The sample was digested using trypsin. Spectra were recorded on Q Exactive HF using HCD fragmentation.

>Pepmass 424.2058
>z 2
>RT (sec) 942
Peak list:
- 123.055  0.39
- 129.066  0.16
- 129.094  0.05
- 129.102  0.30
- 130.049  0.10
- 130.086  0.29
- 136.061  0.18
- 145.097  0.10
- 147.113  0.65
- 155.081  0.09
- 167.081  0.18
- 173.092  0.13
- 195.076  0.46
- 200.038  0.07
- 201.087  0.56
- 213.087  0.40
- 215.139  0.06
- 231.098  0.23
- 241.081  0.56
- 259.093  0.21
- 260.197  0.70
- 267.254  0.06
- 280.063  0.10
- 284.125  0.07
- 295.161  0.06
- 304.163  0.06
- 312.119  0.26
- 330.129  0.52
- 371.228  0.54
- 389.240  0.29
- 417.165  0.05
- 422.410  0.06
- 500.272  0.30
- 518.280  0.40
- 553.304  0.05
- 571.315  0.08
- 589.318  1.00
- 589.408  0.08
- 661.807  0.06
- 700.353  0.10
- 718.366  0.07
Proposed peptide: EEAEEIK 0.99
Formula: C35H58N8O16
Mass error: -0.0 ppm
Share of listed intensity explained: 72%
Bonds covered: 6 of 6
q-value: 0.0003
Measured neutral mass: 846.397 Da
Order taken from the database: none
Peak labels:
y1-H2O	129.102
y1-NH3	130.086
y1	147.113
int. EA-CO	173.092
int. EA	201.087
a2	231.098
b2-H2O	241.081
b2	259.093
y2	260.197
y5++	295.161
b3-H2O	312.119
b3	330.129
y3-H2O	371.228
y3	389.240
y4-H2O	500.272
y4	518.280
y5-H2O	571.315
y5	589.318
y6-H2O	700.353
y6	718.366